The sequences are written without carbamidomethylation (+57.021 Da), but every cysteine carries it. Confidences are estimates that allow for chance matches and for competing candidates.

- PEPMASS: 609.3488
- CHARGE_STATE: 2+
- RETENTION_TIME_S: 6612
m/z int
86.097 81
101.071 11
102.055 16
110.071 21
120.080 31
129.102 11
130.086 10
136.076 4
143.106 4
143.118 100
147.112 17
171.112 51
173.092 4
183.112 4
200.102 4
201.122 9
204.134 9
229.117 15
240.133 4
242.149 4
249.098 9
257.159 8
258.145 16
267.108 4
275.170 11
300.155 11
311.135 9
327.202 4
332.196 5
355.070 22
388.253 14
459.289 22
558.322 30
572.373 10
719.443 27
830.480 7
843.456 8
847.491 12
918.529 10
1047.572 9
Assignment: GIEAQFLALQK [99%]
Molecular formula: C56H92N14O16 | Calculated mass: 1216.6816 Da | Precursor error: +1.2 ppm | Stretches of unproven order: G1-I2
Marked peaks: [(86.097, "immonium L/I"), (101.071, "immonium Q"), (102.055, "immonium E"), (120.080, "immonium F"), (129.102, "y1-H2O"), (130.086, "y1-NH3"), (143.118, "a2"), (147.112, "y1"), (171.112, "b2"), (200.102, "internal AQ"), (242.149, "internal LQ"), (257.159, "y2-H2O"), (258.145, "y2-NH3"), (275.170, "y2"), (300.155, "b3"), (332.196, "internal FLA"), (388.253, "y3"), (459.289, "y4"), (572.373, "y5"), (719.443, "y6"), (830.480, "y7-NH3"), (847.491, "y7"), (918.529, "y8"), (1047.572, "y9")]

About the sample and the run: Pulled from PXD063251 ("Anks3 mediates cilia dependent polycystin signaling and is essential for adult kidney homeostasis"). Source species: Mus musculus. Conditions of this sample: strain: Pkd1 flox/flox; Pax8rtTA; TetOCre; material: primary kidney cell culture; extract: anti-Anks3 immunoprecipitate, 75 kDa gel band. Proteins were digested with trypsin. MS instrument: Q Exactive Plus.